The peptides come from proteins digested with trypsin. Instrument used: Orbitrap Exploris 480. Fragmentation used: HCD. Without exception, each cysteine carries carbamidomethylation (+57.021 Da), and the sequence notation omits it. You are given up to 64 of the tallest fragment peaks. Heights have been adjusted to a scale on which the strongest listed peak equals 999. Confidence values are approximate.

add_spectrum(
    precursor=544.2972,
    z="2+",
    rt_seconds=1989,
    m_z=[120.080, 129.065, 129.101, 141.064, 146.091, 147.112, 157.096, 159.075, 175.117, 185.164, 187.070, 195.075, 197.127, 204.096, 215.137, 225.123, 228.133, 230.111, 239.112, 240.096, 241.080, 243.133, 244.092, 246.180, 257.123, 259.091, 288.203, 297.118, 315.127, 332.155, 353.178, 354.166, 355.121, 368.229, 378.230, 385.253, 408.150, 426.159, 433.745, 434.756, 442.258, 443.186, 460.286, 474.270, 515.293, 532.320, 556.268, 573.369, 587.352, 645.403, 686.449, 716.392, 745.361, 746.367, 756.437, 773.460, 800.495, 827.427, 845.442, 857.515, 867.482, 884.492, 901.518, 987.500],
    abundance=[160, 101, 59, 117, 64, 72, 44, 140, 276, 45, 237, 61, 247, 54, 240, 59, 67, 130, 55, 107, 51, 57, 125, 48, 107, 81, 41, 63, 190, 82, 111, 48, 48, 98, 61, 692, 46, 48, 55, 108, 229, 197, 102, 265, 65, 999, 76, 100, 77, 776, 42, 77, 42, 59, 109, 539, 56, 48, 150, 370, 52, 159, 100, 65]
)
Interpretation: ADQQIFPIR
Probability correct: 99%
Calculated mass: 1086.5822 Da
Bonds covered: 7 of 8
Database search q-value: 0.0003
Residues the ladder does not order: A1-D2
Fragment ions: 120.080 immonium F | 159.075 a2 | 175.117 y1 | 187.070 b2 | 244.092 int. DQ | 257.123 int. QQ | 288.203 y2 | 297.118 b3-H2O | 315.127 b3 | 368.229 y3-NH3 | 385.253 y3 | 426.159 b4-NH3 | 443.186 b4 | 515.293 y4-NH3 | 532.320 y4 | 556.268 b5 | 645.403 y5 | 756.437 y6-NH3 | 773.460 y6 | 884.492 y7-NH3 | 901.518 y7